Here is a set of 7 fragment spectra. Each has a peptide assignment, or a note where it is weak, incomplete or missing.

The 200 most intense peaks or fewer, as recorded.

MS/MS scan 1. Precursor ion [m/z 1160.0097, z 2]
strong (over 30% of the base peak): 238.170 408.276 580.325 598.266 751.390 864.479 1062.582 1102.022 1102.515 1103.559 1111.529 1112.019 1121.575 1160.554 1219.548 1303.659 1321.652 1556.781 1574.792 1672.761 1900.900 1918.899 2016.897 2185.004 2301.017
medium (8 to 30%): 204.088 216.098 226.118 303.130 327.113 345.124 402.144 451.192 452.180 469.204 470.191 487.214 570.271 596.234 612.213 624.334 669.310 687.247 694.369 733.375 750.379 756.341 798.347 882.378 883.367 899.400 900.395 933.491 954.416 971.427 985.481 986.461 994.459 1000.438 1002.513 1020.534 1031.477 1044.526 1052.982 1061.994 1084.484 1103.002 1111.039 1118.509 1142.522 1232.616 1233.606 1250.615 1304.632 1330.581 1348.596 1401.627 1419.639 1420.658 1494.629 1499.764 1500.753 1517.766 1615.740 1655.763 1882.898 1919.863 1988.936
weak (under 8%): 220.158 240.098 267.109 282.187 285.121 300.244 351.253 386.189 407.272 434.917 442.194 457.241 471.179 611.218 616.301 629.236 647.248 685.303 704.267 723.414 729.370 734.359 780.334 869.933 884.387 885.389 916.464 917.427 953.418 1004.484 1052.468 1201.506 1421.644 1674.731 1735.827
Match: QSSPSC[Carbamidomethyl]GPVAETSS[Phospho]IGNGDGISK[Label:2H(4)], near certain
Explained peaks: 216.098 (b2), 220.158 (y2-H2O), 238.170 (y2), 285.121 (b3-H2O), 303.130 (b3), 327.113 (int PSC[Carbamidomethyl]-H2O), 345.124 (int PSC[Carbamidomethyl]), 351.253 (y3), 402.144 (int PSC[Carbamidomethyl]G), 408.276 (y4), 469.204 (b5-H2O), 470.191 (b5-NH3), 487.214 (b5), 580.325 (y6), 598.266 (int PSC[Carbamidomethyl]GPV), 629.236 (b6-H2O), 647.248 (b6), 687.247 (b7-NH3), 694.369 (y7), 704.267 (b7), 733.375 (y8-H2O), 734.359 (y8-NH3), 751.390 (y8), 864.479 (y9), 882.378 (b9-H2O), 883.367 (b9-NH3), 900.395 (b9), 933.491 (y10-H3PO4), 953.418 (b10-H2O), 954.416 (b10-NH3), 971.427 (b10), 1000.438 (y20-NH3^2), 1020.534 (y11-H3PO4), 1031.477 (y10), 1052.468 (y21^2), 1111.039 (prec-H3PO4^2), 1118.509 (y11), 1121.575 (y12-H3PO4), 1201.506 (b12), 1219.548 (y12), 1250.615 (y13-H3PO4), 1321.652 (y14-H3PO4), 1330.581 (y13-H2O), 1348.596 (y13), 1401.627 (y14-H2O), 1419.639 (y14), 1517.766 (y16-H3PO4), 1574.792 (y17-H3PO4), 1615.740 (y16), 1655.763 (y17-NH3), 1672.761 (y17), 1918.899 (y20-H3PO4), 1919.863 (y19), 2016.897 (y20)

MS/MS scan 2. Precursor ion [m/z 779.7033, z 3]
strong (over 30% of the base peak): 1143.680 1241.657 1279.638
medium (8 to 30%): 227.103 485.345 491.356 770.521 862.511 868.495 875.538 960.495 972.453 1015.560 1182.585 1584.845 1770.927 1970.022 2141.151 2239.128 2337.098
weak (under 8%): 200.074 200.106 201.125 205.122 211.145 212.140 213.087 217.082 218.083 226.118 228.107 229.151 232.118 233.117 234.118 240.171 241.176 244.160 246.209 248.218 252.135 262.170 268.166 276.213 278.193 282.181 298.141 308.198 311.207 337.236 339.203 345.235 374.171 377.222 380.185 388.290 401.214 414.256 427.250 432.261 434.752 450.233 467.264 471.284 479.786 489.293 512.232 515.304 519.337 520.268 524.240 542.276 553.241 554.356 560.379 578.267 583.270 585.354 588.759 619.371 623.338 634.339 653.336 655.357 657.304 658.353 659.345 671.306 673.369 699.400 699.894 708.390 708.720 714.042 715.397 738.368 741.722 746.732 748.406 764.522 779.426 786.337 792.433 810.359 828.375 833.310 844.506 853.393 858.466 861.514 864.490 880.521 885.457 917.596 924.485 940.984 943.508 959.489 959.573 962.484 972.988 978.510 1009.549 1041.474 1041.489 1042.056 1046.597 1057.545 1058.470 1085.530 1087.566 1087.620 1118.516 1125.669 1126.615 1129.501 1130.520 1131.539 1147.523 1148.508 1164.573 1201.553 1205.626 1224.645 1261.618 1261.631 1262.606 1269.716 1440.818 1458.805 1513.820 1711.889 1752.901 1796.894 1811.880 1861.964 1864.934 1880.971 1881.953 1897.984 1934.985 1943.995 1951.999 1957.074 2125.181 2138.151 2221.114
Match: R[Label:13C(6)]LS[Phospho]S[Phospho]ASTGK[Label:2H(4)]PPLSVEDDFEK[Label:2H(4)], toss-up; else R[Label:13C(6)]LS[Phospho]SAS[Phospho]TGK[Label:2H(4)]PPLSVEDDFEK[Label:2H(4)], long shot; else R[Label:13C(6)]LS[Phospho]SAST[Phospho]GK[Label:2H(4)]PPLSVEDDFEK[Label:2H(4)], long shot
These differ only in where the modification sits.
Explained peaks (first sequence): 205.122 (y3-H2O^2), 248.218 (a2), 262.170 (y2-H2O), 276.213 (b2), 308.198 (int PPL), 345.235 (b3-H3PO4), 427.250 (y3), 512.232 (b4-H3PO4), 542.276 (y4), 578.267 (b10^2), 583.270 (b5-H3PO4), 623.338 (int PPLSVE), 634.339 (b12-H3PO4^2), 657.304 (y5), 828.375 (b8-H3PO4), 960.495 (b9-H3PO4), 972.453 (y8), 1057.545 (b10-H3PO4), 1058.470 (b9), 1085.530 (y9), 1164.573 (y10-H2O), 1182.585 (y10), 1261.631 (y11-H2O), 1279.638 (y11), 2337.098 (prec)

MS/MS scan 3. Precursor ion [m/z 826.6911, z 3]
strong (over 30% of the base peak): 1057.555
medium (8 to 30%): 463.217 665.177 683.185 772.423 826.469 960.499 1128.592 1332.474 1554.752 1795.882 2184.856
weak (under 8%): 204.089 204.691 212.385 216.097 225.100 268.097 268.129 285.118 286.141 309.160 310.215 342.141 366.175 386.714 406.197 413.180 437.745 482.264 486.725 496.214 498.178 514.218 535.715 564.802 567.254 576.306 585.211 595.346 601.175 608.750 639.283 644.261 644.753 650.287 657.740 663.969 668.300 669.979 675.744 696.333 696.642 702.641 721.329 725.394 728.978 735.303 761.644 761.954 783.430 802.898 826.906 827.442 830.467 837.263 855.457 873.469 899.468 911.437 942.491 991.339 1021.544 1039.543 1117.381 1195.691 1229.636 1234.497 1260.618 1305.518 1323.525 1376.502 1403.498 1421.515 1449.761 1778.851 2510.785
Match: SHM[Oxidation]S[Phospho]GSPGPGGSNTAPSTPVIGGSDK, likely; else SHM[Oxidation]SGS[Phospho]PGPGGSNTAPSTPVIGGSDK, long shot
These differ only in where the modification sits.
Explained peaks (first sequence): 216.097 (int NT), 225.100 (b2), 268.129 (int PST-H2O), 286.141 (int PST), 310.215 (int PVI), 366.175 (int PGPGG), 386.714 (y8^2), 406.197 (y4), 413.180 (int PGGSN), 463.217 (y5), 482.264 (int PSTPV), 498.178 (b5-H3PO4), 564.802 (y12^2), 576.306 (y6), 585.211 (b6-H3PO4), 595.346 (int PSTPVI), 665.177 (b6-H2O), 675.744 (b14^2), 683.185 (b6), 772.423 (y8), 837.263 (b8), 855.457 (y9-H2O), 873.469 (y9), 942.491 (y10-H2O), 960.499 (y10), 991.339 (b10), 1039.543 (y11-H2O), 1057.555 (y11), 1117.381 (b12-H2O), 1128.592 (y12), 1229.636 (y13), 1323.525 (b15-H3PO4), 1332.474 (b14-H2O), 1403.498 (b15-H2O), 1421.515 (b15), 1778.851 (y20-NH3), 1795.882 (y20)

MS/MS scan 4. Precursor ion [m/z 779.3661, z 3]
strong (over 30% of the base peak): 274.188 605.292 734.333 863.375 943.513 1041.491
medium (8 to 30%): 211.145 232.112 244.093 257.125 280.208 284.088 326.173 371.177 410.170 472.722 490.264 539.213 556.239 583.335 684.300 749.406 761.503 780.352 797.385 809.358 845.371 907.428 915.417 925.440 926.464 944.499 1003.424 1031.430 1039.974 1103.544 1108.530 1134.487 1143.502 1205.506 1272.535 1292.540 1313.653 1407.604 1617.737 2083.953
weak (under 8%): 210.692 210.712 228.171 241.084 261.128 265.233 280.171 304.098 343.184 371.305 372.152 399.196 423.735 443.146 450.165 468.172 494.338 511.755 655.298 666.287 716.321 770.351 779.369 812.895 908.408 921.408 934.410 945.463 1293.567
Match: QPDSGAQIQPLC[Carbamidomethyl]PPPS[Phospho]PGTFR[Label:13C(6)], near certain
Explained peaks: 257.125 (int GAQ), 371.177 (int PLC[Carbamidomethyl]), 410.170 (b4-H2O), 423.735 (y8-H3PO4^2), 468.172 (b5-NH3), 472.722 (y8^2), 539.213 (b6-NH3), 556.239 (b6), 583.335 (y5), 666.287 (b7-H2O), 684.300 (b7), 749.406 (y7-H3PO4), 770.351 (y13^2), 779.369 (prec^3), 797.385 (b8), 907.428 (b9-H2O), 908.408 (b9-NH3), 925.440 (b9), 926.464 (y16^2), 943.513 (y9-H3PO4), 1041.491 (y9), 1103.544 (y10-H3PO4)

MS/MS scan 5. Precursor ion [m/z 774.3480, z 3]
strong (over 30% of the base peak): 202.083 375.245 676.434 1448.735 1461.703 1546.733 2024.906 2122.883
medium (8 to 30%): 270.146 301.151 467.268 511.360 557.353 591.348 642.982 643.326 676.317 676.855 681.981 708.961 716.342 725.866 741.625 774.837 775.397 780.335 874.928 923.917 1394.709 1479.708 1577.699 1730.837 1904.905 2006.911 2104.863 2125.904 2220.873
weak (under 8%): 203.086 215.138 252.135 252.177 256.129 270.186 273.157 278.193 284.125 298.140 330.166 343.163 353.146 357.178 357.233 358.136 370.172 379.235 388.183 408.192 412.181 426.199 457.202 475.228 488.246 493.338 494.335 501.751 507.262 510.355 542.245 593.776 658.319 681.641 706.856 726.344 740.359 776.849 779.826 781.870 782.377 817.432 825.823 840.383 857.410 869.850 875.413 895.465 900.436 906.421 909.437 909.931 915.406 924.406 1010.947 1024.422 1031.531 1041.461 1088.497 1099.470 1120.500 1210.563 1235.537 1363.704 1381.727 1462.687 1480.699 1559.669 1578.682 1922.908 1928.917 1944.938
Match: SNVSSPATPTASS[Phospho]SSS[Phospho]TTPTR[Label:13C(6)]K[Label:2H(4)], long shot; else SNVSSPATPTASS[Phospho]SS[Phospho]STTPTR[Label:13C(6)]K[Label:2H(4)], long shot; else SNVSSPATPTASSSS[Phospho]S[Phospho]TTPTR[Label:13C(6)]K[Label:2H(4)], long shot; else SNVSSPATPTASSS[Phospho]SS[Phospho]TTPTR[Label:13C(6)]K[Label:2H(4)], long shot
These differ only in where the modification sits.
Explained peaks (first sequence): 202.083 (b2), 203.086 (b2 iso1), 252.135 (int PAT-H2O), 256.129 (int SPA), 270.146 (int PAT), 273.157 (a3), 284.125 (b3-NH3), 301.151 (b3), 343.163 (int SSPA), 357.178 (int SPAT), 357.233 (y6^2), 370.172 (b4-H2O), 388.183 (b4), 457.202 (b5-H2O), 494.335 (y4-NH3), 511.360 (y4), 726.344 (b8-H2O), 740.359 (y14-H3PO4^2), 780.335 (y14-H2O^2), 874.928 (y17-H3PO4^2), 915.406 (y17-NH3^2), 923.917 (y17^2), 1010.947 (y19^2), 1210.563 (y11-H3PO4), 1479.708 (y14-H3PO4), 1480.699 (y14-H3PO4 iso1), 1559.669 (y14-H2O), 1577.699 (y14), 1922.908 (y19-H3PO4)

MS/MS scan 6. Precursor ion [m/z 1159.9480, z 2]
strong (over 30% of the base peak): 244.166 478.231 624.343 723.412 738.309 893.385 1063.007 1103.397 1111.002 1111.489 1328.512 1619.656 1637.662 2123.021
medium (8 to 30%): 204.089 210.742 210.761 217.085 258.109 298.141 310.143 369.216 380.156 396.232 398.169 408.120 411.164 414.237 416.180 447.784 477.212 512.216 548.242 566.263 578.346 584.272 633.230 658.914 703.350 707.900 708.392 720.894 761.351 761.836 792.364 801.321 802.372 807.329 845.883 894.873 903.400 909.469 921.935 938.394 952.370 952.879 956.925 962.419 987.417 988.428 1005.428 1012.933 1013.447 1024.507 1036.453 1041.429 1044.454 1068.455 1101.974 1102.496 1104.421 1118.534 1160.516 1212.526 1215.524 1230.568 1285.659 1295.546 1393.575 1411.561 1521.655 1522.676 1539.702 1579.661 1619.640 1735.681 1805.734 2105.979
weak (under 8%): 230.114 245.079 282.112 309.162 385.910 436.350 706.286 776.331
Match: EGAASPAPET[Phospho]PQPTS[Phospho]PETS[Phospho]PK, very likely
Explained peaks: 230.114 (a3), 244.166 (y2), 258.109 (b3), 298.141 (int APE), 398.169 (b5-H2O), 408.120 (int PET[Phospho]), 411.164 (y3), 414.237 (y4-H3PO4), 416.180 (b5), 512.216 (y4), 566.263 (b7-H2O), 584.272 (b7), 633.230 (int PET[Phospho]PQ), 706.286 (y12-H3PO4^2), 738.309 (y6), 792.364 (b9-H2O), 807.329 (y7-H3PO4), 893.385 (b10-H3PO4), 952.370 (y16^2), 952.879 (y16^2 iso1), 1005.428 (y9-H3PO4), 1103.397 (y9), 1118.534 (b12-H3PO4), 1230.568 (y11-H3PO4), 1295.546 (b13-H2O), 1328.512 (y11), 1411.561 (y12-H3PO4), 1637.662 (y14-H3PO4), 1805.734 (y16-H3PO4)

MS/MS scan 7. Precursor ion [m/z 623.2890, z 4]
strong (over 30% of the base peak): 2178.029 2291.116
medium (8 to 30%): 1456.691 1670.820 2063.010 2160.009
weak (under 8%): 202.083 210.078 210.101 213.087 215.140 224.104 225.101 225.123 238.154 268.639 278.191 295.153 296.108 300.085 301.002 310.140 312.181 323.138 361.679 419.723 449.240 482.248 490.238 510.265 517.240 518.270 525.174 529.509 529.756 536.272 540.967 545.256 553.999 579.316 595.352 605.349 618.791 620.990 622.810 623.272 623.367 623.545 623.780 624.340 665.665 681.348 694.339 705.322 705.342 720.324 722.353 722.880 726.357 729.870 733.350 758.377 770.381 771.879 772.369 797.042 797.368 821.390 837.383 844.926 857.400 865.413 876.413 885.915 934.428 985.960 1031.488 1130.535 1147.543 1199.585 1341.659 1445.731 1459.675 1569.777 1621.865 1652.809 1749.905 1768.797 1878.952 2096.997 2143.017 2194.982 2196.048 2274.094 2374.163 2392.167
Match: TLDS[Phospho]DEER[Label:13C(6)]PR[Label:13C(6)]PAPPDWSHMR[Label:13C(6)], near certain
Explained peaks: 213.087 (int PD), 215.140 (b2), 225.101 (int SH), 225.123 (y3^2), 268.639 (y4^2), 295.153 (y2-NH3), 310.140 (int PPD), 312.181 (y2), 361.679 (y5^2), 449.240 (y3), 518.270 (y4-H2O), 536.272 (y4), 540.967 (y13^3), 618.791 (prec-H2O^4), 681.348 (y11^2), 705.322 (y5-NH3), 722.353 (y5), 729.870 (y12^2), 797.042 (y19^3), 837.383 (y6), 934.428 (y7), 1031.488 (y8), 1199.585 (y10), 1459.675 (b12), 1670.820 (b15-H3PO4), 1749.905 (y14), 1768.797 (b15), 1878.952 (y15), 2063.010 (y17-H3PO4), 2178.029 (y18-H3PO4), 2291.116 (y19-H3PO4)

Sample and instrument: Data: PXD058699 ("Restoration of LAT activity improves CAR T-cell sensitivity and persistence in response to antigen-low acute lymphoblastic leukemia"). Species: Homo sapiens. The protein sample was treated with trypsin for digestion. The mass spectrometer used for acquisition was Q Exactive HF-X. Where isotope peaks gave a fragment's charge, it was converted to its singly charged m/z.